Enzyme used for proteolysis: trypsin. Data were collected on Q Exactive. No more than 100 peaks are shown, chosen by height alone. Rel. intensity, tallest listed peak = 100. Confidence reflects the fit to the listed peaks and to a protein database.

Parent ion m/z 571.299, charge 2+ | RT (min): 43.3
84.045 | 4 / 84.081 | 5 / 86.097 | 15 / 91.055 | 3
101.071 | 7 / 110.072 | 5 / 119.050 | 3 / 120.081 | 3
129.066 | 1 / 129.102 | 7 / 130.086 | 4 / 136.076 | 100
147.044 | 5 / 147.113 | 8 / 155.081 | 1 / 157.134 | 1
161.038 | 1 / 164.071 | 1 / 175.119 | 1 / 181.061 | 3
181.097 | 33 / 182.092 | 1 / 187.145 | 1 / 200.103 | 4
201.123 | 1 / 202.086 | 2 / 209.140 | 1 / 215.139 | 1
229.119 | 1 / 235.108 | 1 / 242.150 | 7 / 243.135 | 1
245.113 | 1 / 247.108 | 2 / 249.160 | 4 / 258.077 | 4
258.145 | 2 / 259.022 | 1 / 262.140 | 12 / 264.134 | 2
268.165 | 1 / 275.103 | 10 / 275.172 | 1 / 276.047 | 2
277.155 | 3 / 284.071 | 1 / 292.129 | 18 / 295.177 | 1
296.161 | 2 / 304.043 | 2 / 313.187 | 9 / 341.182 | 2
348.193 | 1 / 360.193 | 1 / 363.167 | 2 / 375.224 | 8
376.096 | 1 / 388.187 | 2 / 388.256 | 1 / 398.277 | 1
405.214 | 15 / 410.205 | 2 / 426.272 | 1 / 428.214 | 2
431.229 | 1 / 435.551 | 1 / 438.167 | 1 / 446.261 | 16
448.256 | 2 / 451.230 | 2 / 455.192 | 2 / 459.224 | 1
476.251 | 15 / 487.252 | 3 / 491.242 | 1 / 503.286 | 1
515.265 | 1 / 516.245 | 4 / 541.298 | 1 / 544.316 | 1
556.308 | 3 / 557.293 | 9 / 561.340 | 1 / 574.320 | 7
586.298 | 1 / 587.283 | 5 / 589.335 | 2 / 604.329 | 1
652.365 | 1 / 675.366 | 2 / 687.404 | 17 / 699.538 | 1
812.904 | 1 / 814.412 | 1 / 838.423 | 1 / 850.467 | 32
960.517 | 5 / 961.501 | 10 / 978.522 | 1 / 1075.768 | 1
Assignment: YQYLQAIDK, probability 0.99
Mods: none | Chemical formula: C53H80N12O16 | Calculated monoisotopic mass: 1140.5815 Da | Matched intensity: 74% | Bond coverage: 8 of 8 | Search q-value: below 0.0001 | Protein match: Protein translocase subunit SecA (secA, A0AAE6M922) | Precursor neutral mass: 1140.583 Da
Fragment matches: 84.045: immonium Q-NH3, 84.081: immonium K-NH3, 86.097: immonium L/I, 101.071: immonium Q, 129.102: y1-H2O, 130.086: y1-NH3, 136.076: immonium Y, 147.113: y1, 200.103: int(QA), 201.123: int(ID-CO), 229.119: int(ID), 242.150: int(LQ), 245.113: y2-NH3, 249.160: int(YL-CO), 262.140: y2, 264.134: a2, 275.103: b2-NH3, 277.155: int(YL), 292.129: b2, 313.187: int(LQA), 375.224: y3, 405.214: int(QYL), 426.272: int(LQAI), 428.214: int(QAID), 438.167: b3-NH3, 446.261: y4, 455.192: b3, 476.251: int(YLQA), 556.308: y5-H2O, 557.293: y5-NH3, 574.320: y5, 687.404: y6, 850.467: y7, 960.517: y8-H2O, 961.501: y8-NH3, 978.522: y8